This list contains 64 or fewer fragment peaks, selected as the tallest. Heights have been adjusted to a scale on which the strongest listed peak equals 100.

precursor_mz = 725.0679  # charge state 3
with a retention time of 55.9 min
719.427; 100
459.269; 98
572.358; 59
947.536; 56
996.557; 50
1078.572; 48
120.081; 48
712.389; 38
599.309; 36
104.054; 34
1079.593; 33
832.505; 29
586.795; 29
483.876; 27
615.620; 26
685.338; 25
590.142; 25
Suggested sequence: IVAEGEIVQGVMDLFLANVR [good, 90%]
Modifications: none
Mass error: +9.5 ppm
Bond coverage: 8 of 19
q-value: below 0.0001
From protein: 5-oxoprolinase (C3Y92_12935, A0A4V0YR01)
Location: 152-171
Ion assignments:
719.427; 100 <y6>
459.269; 98 <y4>
572.358; 59 <y5>
947.536; 56 <y8>
996.557; 50 <unknown>
1078.572; 48 <y9>
120.081; 48 <immonium F>
712.389; 38 <b7>
599.309; 36 <b6>
104.054; 34 <immonium M>
1079.593; 33 <unknown>
832.505; 29 <y7>
586.795; 29 <unknown>
483.876; 27 <unknown>
615.620; 26 <unknown>
685.338; 25 <unknown>
590.142; 25 <unknown>

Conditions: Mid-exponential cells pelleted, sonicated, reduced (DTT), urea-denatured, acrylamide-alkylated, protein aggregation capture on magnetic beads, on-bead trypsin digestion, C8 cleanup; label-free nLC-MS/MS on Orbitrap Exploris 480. Conditions of this sample: material: cells; genotype: wild type; treatment: electron donor: ethanol; dose: 20 mM; medium: sulfate basal medium with cobalt and vitamin B12; time: mid-exponential phase. The proteins underwent trypsin digestion. Fragment spectra were generated by HCD and measured on Orbitrap Exploris 480.